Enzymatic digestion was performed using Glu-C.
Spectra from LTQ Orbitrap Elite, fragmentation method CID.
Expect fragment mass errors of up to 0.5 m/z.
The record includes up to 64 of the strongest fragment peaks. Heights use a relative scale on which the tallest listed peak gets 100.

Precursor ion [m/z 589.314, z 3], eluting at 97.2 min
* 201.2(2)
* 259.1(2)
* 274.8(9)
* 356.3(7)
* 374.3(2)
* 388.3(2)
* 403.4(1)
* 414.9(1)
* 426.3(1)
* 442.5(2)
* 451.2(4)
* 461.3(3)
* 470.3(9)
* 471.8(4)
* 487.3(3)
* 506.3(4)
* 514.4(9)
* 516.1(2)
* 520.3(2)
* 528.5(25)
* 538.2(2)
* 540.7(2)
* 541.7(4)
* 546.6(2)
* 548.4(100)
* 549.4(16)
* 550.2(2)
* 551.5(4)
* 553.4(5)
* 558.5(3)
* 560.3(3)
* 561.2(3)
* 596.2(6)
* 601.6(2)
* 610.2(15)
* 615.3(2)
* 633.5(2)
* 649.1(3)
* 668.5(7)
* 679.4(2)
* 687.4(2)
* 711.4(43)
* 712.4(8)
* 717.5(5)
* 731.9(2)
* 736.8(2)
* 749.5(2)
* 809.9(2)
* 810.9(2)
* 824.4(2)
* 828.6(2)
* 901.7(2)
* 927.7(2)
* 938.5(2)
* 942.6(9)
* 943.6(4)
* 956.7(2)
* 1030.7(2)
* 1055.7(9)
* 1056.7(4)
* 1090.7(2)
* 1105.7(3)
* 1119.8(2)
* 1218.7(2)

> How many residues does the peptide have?
The peptide has 14 residues.

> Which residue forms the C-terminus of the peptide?
That is glutamate (E).

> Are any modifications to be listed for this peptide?
The answer is yes: carbamidomethylation on C7.

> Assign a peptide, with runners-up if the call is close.
KIDIVVC[Carbamidomethyl]NLYPFRE
Conf.: high, 99%
Other candidates: none

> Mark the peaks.
451.2 y3; 548.4 y4; 274.8 y4++; 711.4 y5; 356.3 y5++; 824.4 y6; 938.5 y7; 649.1 y10++; 470.3 b4; 668.5 b6; 828.6 b7; 942.6 b8; 471.8 b8++; 1055.7 b9; 528.5 b9++; 1218.7 b10; 610.2 b10++; 731.9 b12++; 549.4 y4 iso1; 712.4 y5 iso1; 943.6 b8 iso1; 1056.7 b9 iso1